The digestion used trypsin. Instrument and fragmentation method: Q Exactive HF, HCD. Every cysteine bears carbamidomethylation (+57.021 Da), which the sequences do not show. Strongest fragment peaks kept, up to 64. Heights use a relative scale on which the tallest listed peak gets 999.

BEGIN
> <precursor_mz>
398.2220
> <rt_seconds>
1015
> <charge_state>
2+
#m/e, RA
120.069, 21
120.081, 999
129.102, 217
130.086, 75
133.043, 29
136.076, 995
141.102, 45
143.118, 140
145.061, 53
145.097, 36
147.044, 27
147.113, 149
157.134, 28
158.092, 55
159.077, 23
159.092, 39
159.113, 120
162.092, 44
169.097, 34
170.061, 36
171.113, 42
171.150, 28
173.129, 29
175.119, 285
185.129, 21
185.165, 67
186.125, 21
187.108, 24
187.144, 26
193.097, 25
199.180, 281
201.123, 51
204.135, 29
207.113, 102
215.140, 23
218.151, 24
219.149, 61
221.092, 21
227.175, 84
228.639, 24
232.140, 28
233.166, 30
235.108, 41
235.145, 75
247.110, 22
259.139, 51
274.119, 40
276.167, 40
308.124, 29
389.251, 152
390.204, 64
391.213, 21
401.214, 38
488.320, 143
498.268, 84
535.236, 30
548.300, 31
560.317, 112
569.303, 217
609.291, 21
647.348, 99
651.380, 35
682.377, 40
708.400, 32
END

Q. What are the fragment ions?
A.
imm(Y) 136.076
b2 145.061
y1-NH3 158.092
y1 175.119
y2-NH3 259.139
y2 276.167
b3 308.124
y3 389.251
y4 488.320
y5 651.380
y6 708.400

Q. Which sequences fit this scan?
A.
* SGYVITR | almost certain, 99%